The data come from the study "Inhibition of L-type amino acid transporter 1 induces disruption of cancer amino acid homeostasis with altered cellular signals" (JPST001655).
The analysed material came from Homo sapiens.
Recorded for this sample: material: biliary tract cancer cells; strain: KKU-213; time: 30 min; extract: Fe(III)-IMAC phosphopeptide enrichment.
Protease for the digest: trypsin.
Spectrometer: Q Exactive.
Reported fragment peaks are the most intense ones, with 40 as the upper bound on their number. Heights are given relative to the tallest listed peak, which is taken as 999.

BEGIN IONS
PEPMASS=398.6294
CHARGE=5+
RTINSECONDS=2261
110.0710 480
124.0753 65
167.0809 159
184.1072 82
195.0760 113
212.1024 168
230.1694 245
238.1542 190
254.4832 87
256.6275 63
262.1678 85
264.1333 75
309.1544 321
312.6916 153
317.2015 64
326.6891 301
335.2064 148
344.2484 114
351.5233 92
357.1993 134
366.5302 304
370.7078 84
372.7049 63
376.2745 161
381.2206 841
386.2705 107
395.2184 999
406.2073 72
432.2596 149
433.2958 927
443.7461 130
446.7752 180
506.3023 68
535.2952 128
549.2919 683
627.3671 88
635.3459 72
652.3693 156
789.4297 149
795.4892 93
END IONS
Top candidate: [TMT6plex]-RHEHPPNPPVS[Dehydrated]PGK[TMT6plex]
Confidence: fairly high
Close rivals: -
Modifications: a TMT 6/10/11-plex tag on the N-terminus, dehydration on S11 and a TMT 6/10/11-plex tag on K14
Matched intensity: 69%
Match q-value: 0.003
Species: Homo sapiens
Measured neutral mass: 1988.111 Da
Stretches of unproven order: P6-N7, P9-P12
Marked peaks:
110.0710 → Imm-H
167.0809 → internal S[Dehydrated]P
184.1072 → internal PN-CO
212.1024 → internal PN
230.1694 → cleaved tag
262.1678 → b(2)++
309.1544 → internal PPN
326.6891 → b(3)++
366.5302 → b(7)+++
376.2745 → y(1)+
386.2705 → b(1)+
395.2184 → b(4)++
406.2073 → internal PPNP
433.2958 → y(2)+
443.7461 → b(5)++
446.7752 → y(7)++
506.3023 → b(2)-NH3+
549.2919 → b(7)++
635.3459 → b(3)-NH3+
652.3693 → b(3)+
789.4297 → b(4)+
795.4892 → y(6)+